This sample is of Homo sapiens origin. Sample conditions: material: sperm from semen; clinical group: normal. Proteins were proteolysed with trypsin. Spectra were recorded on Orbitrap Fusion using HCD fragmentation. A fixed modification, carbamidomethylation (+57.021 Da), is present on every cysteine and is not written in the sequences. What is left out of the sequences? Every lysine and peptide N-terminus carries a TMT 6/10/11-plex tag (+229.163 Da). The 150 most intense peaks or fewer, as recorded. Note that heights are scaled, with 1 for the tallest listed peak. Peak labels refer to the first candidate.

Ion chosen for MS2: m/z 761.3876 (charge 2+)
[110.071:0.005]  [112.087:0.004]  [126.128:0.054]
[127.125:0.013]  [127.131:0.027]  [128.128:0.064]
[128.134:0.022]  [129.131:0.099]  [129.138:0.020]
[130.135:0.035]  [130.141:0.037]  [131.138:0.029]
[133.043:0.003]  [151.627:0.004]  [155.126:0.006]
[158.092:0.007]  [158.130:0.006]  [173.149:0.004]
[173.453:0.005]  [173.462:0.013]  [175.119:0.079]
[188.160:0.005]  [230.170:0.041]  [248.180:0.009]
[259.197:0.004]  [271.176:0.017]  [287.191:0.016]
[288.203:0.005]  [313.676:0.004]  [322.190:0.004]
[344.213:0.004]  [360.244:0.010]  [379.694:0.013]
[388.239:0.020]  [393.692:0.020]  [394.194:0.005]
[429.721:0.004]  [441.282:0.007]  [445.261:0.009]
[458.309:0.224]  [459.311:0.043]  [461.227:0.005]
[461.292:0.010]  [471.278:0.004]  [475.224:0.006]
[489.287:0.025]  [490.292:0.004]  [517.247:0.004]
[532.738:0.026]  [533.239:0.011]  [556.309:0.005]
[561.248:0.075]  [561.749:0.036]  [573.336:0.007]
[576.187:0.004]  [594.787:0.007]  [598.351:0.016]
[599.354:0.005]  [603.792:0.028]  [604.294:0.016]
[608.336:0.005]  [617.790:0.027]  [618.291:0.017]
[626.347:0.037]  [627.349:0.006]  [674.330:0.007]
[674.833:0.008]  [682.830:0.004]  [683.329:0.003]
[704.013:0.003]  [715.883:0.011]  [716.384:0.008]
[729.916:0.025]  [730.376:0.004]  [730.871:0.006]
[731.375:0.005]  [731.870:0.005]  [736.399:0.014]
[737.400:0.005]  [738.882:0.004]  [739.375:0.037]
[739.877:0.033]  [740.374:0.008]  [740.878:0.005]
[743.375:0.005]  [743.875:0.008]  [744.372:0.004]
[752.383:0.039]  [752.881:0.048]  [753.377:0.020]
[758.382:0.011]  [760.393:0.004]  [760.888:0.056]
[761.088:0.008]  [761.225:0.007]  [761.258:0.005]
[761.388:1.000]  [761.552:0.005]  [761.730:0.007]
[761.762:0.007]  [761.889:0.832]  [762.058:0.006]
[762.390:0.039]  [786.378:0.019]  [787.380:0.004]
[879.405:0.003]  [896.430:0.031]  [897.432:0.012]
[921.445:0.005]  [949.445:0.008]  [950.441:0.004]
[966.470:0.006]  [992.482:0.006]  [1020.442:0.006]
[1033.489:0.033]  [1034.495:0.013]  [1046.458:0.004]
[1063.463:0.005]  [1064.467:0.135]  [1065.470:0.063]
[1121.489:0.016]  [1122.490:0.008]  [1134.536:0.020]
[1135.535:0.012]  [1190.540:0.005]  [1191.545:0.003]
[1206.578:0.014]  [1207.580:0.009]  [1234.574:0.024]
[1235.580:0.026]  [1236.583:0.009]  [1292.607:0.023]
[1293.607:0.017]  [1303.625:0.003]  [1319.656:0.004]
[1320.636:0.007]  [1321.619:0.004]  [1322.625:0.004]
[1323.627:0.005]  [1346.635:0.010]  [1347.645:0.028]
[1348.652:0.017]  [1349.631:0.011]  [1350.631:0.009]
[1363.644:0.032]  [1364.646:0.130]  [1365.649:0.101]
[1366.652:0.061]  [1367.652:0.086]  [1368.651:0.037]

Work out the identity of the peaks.
prec^2+ (761.388); y4 (458.309); b7 (1064.467); reporter ion (129.131); y1 (175.119); b8^2+ (561.248); reporter ion (128.128); b7 isotope (1065.470); reporter ion (126.128); prec-NH3^2+ (752.881); y4 isotope (459.311); whole tag (230.170); prec-H2O^2+ (752.383); b4 (626.347); reporter ion (130.141); b8^2+ isotope (561.749); reporter ion (130.135); y8 (1033.489); y7 (896.430); reporter ion (131.138); b10 (1347.645); b9^2+ (617.790); reporter ion (127.131); b7^2+ (532.738); y10 (1235.580); b3 (489.287); b9 (1234.574); reporter ion (128.134); b5^2+ (393.692); y9 (1134.536); prec-NH3^2+ isotope (753.377); reporter ion (129.138); b2 (388.239); b5 (786.378); y2-NH3 (271.176); b9^2+ isotope (618.291); b10 isotope (1348.652); b1 (287.191); b8 (1121.489); a4 (598.351); y6 (736.399); a9 (1206.578); reporter ion (127.125); y8 isotope (1034.495); y7 isotope (897.432); y9 isotope (1135.535); b7^2+ isotope (533.239); a5 (758.382); a2 (360.244); a3 (461.292); y10 isotope (1236.583); a9 isotope (1207.580); b8 isotope (1122.490); b6 (949.445); b10^2+ isotope (674.833); y5 (573.336); y1-NH3 (158.092); b10^2+ (674.330); y4-NH3 (441.282); b4 isotope (627.349); b6^2+ (475.224); y6 isotope (737.400); a6 (921.445); y2 (288.203); imm H (110.071); y5-NH3 (556.309); b5^2+ isotope (394.194); a4 isotope (599.354); b4-H2O (608.336); a10 (1319.656); y8^2+ (517.247); b3-H2O (471.278); imm R-NH3 (112.087); b7-H2O (1046.458); b5 isotope (787.380); a1 (259.197); HCYD internal (576.187); b6 isotope (950.441); b3 isotope (490.292); imm C(cam) (133.043); y7-NH3 (879.405)

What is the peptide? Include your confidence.
GTTHCYDGLLR
Confidence: very high

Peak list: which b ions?
b1, b2, b3, b4, b5, b6, b7, b8, b9 and b10.